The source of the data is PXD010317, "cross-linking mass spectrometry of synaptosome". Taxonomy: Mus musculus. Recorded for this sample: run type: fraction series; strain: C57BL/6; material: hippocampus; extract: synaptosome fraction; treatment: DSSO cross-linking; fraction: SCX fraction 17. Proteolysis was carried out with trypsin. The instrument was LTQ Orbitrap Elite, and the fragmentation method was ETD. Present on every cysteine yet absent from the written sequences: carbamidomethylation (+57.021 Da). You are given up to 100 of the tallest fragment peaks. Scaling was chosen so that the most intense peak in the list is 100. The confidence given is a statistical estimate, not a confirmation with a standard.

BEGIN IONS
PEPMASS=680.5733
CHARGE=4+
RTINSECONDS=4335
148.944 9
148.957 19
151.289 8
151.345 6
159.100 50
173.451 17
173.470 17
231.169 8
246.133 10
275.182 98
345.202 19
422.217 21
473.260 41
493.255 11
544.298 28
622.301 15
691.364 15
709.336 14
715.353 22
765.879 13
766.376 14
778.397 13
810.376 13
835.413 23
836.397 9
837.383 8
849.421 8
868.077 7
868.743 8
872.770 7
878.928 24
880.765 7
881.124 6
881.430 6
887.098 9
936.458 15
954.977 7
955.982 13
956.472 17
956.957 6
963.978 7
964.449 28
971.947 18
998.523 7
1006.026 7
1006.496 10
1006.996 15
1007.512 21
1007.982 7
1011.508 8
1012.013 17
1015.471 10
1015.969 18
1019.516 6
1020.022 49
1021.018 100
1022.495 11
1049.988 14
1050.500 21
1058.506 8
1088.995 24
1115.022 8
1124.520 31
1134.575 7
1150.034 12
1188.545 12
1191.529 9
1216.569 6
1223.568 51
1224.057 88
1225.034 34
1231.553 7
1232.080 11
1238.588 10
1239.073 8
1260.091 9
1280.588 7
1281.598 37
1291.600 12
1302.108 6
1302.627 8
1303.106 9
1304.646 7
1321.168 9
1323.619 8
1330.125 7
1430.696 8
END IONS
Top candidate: TRM[+15.9949]AESTGPEPTQLHDSASFAQVSR (99%)
Chemical formula: C112H179N35O42S
Mass error: -1.0 ppm
Share of listed intensity explained: 52%
Marked peaks:
159.100  z_1
246.133  z_2
275.182  c_2
345.202  z_3
422.217  c_3
473.260  z_4
493.255  c_4
544.298  z_5
622.301  c_5
691.364  z_6
709.336  c_6
715.353  z_13^2+
765.879  z_14^2+
766.376  z_14^2+ 13C
778.397  z_7
810.376  c_7
835.413  c_15^2+
849.421  z_8
868.077  z_24^3+
878.928  z_16^2+
936.458  z_9
964.449  c_9
971.947  c_18^2+
1006.496  z_19^2+
1006.996  z_19^2+ 13C
1015.471  c_19^2+
1015.969  c_19^2+ 13C
1049.988  z_20^2+
1088.995  c_20^2+
1124.520  c_21^2+
1150.034  z_22^2+
1188.545  z_11
1223.568  z_23^2+
1281.598  c_24^2+
1291.600  c_12
1430.696  z_13+1